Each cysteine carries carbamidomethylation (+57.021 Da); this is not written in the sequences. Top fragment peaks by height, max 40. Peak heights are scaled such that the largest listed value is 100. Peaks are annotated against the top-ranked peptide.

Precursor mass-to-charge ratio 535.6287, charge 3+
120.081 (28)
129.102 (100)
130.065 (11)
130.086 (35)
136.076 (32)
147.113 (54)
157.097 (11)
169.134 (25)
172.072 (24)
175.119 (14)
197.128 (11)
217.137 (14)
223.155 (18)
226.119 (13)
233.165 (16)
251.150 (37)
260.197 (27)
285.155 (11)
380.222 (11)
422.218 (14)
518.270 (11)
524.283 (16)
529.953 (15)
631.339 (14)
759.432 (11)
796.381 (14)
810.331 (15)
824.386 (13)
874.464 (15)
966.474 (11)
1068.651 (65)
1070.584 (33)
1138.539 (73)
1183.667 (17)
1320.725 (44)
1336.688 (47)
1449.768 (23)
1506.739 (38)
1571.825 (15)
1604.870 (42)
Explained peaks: y1 +K at 147.11; y2 +I at 260.20; y5 +QNE at 631.34; y6 +K at 759.43; y6++ at 380.22; y7 +D at 874.46; y9 +PV at 1070.58; y10 +L at 1183.67; y11 +H at 1320.73; b2 +NG at 172.07; b3 +L at 285.16; b4 +H at 422.22; y1-H2O at 129.10; y1-NH3 at 130.09; b5-NH3 at 518.27; p-NH3+++ at 529.95; p at 1604.87
Peptide: NGLHLPVDKQNEIK [confident]
Molecular formula: C70H117N21O22
Precursor mass error: -2.4 ppm
Explained intensity: 46%
Backbone bonds with an ion: 9 of 13
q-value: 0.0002
Species: Nematostella vectensis
Observed mass: 1603.864 Da
Stretches of unproven order: N1-G2, P6-V7, Q10-E12

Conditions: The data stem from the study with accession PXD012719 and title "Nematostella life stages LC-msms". Taxonomy: Nematostella vectensis. Proteolysis was carried out with trypsin. Mass spectrometer used: Q Exactive. Multiply charged fragments may be listed at their singly charged m/z, since the data were charge-deconvoluted.